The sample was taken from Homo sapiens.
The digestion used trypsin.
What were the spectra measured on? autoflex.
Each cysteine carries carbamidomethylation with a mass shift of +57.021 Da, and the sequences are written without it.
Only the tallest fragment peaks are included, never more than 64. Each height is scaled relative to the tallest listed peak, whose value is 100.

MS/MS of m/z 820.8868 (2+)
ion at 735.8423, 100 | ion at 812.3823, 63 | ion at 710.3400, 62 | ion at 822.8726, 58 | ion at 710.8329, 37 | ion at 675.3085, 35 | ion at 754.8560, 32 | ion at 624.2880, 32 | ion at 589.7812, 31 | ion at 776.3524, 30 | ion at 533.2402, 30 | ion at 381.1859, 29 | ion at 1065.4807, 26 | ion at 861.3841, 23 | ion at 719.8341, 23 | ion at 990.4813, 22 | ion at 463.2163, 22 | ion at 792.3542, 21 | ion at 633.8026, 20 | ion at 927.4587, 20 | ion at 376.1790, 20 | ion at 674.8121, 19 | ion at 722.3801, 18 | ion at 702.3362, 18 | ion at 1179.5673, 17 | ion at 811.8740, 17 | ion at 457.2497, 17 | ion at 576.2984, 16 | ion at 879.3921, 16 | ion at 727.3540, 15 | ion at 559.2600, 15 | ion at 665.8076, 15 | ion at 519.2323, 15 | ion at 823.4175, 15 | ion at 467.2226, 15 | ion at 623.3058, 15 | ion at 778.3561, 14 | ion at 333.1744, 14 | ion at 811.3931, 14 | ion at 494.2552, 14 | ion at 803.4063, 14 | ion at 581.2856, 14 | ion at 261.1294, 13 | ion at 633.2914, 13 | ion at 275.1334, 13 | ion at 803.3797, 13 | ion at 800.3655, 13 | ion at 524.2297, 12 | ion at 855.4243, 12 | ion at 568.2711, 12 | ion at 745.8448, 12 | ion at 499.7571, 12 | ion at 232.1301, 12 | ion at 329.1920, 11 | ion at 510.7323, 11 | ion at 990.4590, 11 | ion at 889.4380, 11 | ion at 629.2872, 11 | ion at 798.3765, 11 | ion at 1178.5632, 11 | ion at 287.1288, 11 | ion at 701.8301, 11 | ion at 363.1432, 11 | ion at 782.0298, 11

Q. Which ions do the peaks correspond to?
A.
  275.1334 y3+
  376.1790 y4+
  381.1859 b4+
  463.2163 y5+
  524.2297 b11-H2O++
  533.2402 b11++
  576.2984 y6+
  589.7812 b12++
  624.2880 b13-H2O++
  633.2914 b13++
  674.8121 b14-H2O++
  710.3400 b15-H2O++
  745.8448 b16-H2O++
  754.8560 b16++
  792.3542 b9+
  811.8740 precursor-H2O++
  812.3823 precursor-NH3++
  861.3841 b10-H2O+
  879.3921 b10+
  1065.4807 b11+
  1178.5632 b12+

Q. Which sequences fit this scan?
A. VGSHPEGGASWLSTAAN
Posterior probability: 99%

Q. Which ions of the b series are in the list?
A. b4, b9, b10, b11, b12, b13 and b16.

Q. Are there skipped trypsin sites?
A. Count: 0.

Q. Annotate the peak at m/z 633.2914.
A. Ion b13++ is the peak at m/z 633.2914: the first 13 residues (VGSHPEGGASWLS), charge 2+.

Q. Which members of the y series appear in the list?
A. y3, y4, y5 and y6.